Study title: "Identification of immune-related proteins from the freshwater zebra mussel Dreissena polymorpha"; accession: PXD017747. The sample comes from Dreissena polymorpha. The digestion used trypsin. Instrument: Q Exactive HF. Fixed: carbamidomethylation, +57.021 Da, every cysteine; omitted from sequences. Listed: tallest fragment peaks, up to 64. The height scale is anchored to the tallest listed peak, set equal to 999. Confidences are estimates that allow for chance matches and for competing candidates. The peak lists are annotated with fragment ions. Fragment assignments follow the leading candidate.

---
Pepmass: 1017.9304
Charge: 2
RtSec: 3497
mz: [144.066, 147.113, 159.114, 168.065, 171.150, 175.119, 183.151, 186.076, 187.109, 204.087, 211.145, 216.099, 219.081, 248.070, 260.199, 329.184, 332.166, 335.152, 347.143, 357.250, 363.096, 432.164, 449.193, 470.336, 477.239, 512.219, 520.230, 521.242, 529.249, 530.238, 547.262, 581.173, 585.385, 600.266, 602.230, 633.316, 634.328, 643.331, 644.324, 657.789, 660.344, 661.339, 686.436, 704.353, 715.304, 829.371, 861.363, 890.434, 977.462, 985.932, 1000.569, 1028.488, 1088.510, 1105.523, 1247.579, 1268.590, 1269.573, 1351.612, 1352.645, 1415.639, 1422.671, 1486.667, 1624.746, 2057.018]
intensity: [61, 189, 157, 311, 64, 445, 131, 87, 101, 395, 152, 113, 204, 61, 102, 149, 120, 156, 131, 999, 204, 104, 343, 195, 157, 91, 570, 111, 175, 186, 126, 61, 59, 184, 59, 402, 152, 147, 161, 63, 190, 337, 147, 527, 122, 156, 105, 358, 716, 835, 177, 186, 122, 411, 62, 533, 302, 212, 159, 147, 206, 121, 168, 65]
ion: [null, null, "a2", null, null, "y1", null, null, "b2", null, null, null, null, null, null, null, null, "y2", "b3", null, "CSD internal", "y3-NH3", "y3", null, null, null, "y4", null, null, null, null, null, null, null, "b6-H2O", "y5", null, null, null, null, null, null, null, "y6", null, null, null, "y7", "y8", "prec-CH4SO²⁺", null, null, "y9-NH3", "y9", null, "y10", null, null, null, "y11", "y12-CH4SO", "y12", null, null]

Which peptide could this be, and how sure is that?
SVCSDAM(+15.99)YQSWALANCR (confident)

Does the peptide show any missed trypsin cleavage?
Zero.

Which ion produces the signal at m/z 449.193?
The ion at m/z 449.193 is y3, corresponding to the last 3 residues (NCR), charge 1+.

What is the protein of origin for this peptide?
Uncharacterized protein (DPMN_176533, A0A9D4EAB5), residues 100 to 116.